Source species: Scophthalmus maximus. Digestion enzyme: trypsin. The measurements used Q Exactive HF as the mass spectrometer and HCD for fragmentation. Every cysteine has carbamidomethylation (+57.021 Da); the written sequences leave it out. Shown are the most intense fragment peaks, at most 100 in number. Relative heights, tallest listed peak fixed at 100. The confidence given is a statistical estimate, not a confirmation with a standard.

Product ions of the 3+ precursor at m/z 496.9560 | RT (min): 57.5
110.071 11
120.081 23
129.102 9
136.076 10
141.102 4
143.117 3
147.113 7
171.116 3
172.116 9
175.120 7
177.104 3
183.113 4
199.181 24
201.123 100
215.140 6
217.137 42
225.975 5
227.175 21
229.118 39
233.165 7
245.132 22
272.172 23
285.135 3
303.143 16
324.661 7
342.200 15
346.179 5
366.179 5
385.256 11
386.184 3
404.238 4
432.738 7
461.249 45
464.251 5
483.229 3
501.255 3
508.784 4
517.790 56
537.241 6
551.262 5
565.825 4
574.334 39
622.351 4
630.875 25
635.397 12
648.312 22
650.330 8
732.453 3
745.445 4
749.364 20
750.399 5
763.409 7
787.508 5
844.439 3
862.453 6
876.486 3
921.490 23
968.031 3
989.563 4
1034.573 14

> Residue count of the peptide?
Length: 13 residues.

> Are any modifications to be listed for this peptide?
None to report.

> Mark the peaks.
* 175.12 = y1 +R
* 272.17 = y2 +P
* 385.26 = y3 +I
* 635.40 = y5 +HI
* 432.74 = y7++ +ND
* 921.49 = y8 +G
* 461.25 = y8++
* 1034.57 = y9 +L
* 517.79 = y9++
* 574.33 = y10++ +L
* 630.88 = y11++ +L
* 229.12 = b2 +DI
* 342.20 = b3 +L
* 508.78 = y9-H2O++
* 565.83 = y10-NH3++
* 201.12 = a2
* 199.18 = int IL-CO
* 227.18 = int IL
* 366.18 = int DHI
* 110.07 = imm(H)

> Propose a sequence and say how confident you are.
DILLLGNDHIIPR (confidence 99%)

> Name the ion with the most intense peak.
Identity of m/z 201.123: a2 - the first 2 residues (DI), charge 1+, minus CO.

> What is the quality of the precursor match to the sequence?
The error is +0.1 ppm relative to the theoretical m/z of 496.9559.

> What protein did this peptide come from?
Hepatocyte nuclear factor 4-alpha (F2P81_011276, A0A6A4SY38), residues 562 to 574; the same sequence is also encoded elsewhere (other genes: 2).